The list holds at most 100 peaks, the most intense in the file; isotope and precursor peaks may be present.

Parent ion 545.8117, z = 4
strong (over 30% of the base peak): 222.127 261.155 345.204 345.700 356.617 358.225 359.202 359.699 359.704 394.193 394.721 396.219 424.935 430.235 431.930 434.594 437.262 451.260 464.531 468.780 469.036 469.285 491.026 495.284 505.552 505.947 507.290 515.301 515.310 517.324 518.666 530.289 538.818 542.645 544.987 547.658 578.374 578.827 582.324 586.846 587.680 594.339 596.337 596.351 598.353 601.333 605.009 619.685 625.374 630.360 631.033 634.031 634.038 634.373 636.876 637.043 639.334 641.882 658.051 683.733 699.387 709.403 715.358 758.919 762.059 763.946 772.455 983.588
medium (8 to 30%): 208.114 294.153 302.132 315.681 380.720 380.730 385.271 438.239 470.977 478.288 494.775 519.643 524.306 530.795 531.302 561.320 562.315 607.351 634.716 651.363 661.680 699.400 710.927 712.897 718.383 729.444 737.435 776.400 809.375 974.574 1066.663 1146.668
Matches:
  SRAKHHAISAKLNKPFLFD | 90%
Precursor mass error: +7.4 ppm; Share of listed intensity explained: 19%; Bond coverage: 8 of 18; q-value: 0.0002; Protein match: Calnexin (Canx, P35564); Protein's organism: Mus musculus; Residues the ladder does not order: S1-H6, L12-F16, F18-D19
Assignments:
359.20 b6(2+)
359.70 b6(2+) 13C
394.19 y3
394.72 b7(2+)
451.26 b8(2+)
494.78 b9(2+)
530.29 b10(2+)
530.80 b10(2+) 13C
531.30 b10(2+) 13C2
561.32 y9(2+)
562.32 b5-H2O
594.34 b11(2+)
596.35 b16(3+)
634.04 b17(3+)
634.37 b17(3+) 13C
641.88 b12-H2O(2+)
699.39 b6-H2O

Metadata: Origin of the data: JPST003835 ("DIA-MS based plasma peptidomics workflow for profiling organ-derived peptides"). Species of origin: Mus musculus. Digestion: none; peptides measured without protease treatment. Spectra were acquired on timsTOF HT.